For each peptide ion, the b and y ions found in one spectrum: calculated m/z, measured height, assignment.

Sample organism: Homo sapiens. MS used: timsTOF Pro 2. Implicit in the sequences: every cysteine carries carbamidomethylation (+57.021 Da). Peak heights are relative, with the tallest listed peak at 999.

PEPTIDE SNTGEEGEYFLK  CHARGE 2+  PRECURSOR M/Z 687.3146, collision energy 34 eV
202.082:782(b2)  260.197:178(y2)  303.130:356(b3)  360.151:790(b4)  407.265:558(y3)  489.194:418(b5)  570.329:372(y4)  618.237:434(b6)
699.371:434(y5)  756.393:999(y6)  804.301:627(b8)  885.435:728(y7)  967.364:527(b9)  1014.478:837(y8)  1071.499:736(y9)  1114.432:77(b10)
1172.547:534(y10)  1227.516:356(b11)

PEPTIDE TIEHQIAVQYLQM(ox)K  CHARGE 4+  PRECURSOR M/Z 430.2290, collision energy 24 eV
241.124:265(b4²⁺)  305.153:430(b5²⁺)  446.748:531(b8²⁺)  463.244:719(y7²⁺)  481.241:999(b4)  510.777:594(b9²⁺)  555.305:502(y9²⁺)  609.299:792(b5)
619.334:497(y10²⁺)  722.383:135(b6)  752.385:140(y12²⁺)  892.489:111(b8)  1020.547:63(b9)

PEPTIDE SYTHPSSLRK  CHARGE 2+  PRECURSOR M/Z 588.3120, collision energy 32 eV
352.150:815(b3)  489.209:830(b4)  586.262:938(b5)  590.362:676(y5)  687.415:968(y6)  824.474:999(y7)  873.410:999(b8)  925.521:891(y8)

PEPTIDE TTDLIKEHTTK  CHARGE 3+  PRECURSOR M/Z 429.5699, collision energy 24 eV
349.208:715(y3)  372.206:783(y6²⁺)  485.290:803(y8²⁺)  486.267:891(y4)  542.803:744(y9²⁺)  593.327:999(y10²⁺)  615.310:108(y5)  743.405:588(y6)
938.494:392(b8)  969.573:206(y8)

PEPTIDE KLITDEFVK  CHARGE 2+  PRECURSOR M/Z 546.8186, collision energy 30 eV
242.186:34(b2)  246.181:185(y2)  355.270:59(b3)  393.250:313(y3)  522.292:67(y4)  571.345:157(b5)  637.319:227(y5)  700.388:274(b6)
738.367:258(y6)  847.456:372(b7)  851.451:999(y7)  946.524:28(b8)  964.535:350(y8)

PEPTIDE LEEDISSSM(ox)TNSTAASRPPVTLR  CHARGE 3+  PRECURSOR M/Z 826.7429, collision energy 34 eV
243.134:968(b2)  372.177:380(b3)  487.203:341(b4)  600.288:441(b5)  682.425:550(y6)  687.320:395(b6)  735.905:395(y14²⁺)  774.352:496(b7)
809.422:581(y15²⁺)  852.939:999(y16²⁺)  896.455:333(y17²⁺)  939.971:782(y18²⁺)  996.513:364(y19²⁺)  996.595:410(y9)  1054.026:496(y20²⁺)  1118.547:457(y21²⁺)

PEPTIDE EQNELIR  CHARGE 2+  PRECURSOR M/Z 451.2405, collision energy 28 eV
288.203:397(y2)  372.151:257(b3)  401.287:432(y3)  501.194:140(b4)  530.330:506(y4)  644.373:999(y5)  727.362:249(b6)  772.431:126(y6)